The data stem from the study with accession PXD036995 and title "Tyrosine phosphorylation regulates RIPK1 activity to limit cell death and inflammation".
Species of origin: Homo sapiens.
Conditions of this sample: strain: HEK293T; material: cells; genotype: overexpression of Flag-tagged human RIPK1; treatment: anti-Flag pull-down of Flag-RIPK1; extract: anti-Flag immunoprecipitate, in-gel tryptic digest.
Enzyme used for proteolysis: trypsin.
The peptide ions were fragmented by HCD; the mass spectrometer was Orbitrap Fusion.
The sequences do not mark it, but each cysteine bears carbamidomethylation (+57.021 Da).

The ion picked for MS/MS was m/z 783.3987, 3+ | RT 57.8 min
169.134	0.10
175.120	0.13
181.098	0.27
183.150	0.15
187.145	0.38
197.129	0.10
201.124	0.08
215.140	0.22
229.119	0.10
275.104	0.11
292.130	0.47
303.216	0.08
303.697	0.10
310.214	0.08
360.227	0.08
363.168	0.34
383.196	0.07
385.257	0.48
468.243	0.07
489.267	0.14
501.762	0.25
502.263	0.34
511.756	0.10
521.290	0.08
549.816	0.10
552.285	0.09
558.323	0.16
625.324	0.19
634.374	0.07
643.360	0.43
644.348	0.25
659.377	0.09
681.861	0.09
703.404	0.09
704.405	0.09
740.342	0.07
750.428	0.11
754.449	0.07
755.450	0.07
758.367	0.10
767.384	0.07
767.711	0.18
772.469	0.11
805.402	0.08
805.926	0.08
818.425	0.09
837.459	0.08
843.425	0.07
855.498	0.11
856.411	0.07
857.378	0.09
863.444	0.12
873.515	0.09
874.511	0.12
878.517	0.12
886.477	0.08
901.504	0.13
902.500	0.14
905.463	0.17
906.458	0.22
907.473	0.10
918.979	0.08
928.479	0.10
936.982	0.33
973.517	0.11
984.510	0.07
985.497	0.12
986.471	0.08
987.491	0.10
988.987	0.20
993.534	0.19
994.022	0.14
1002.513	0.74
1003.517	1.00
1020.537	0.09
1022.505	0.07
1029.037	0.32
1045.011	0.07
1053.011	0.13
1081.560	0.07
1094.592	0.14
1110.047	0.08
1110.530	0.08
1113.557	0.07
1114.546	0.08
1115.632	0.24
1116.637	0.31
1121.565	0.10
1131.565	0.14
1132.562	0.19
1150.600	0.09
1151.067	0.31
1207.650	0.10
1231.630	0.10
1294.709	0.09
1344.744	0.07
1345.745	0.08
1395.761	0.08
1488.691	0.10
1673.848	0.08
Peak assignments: 175.120: y1; 275.104: b2-17; 292.130: b2; 363.168: b3; 385.257: y3; 750.428: y6; 805.926: y14^2; 863.444: y15^2; 878.517: y7; 936.982: y16^2; 984.510: y17-18^2; 1020.537: y18-17^2; 1029.037: y18^2; 1094.592: y9; 1294.709: y11; 1395.761: y12
Interpretation: YQAIFDNTTSLTDKHLDPIR (confidence 90%)
Mods: none | Precursor error: -2.8 ppm | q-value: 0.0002 | Protein match: Receptor-interacting serine/threonine-protein kinase 1 (RIPK1, Q13546) | Residues: 572-591 | Taxon: Homo sapiens | Observed mass: 2347.174 Da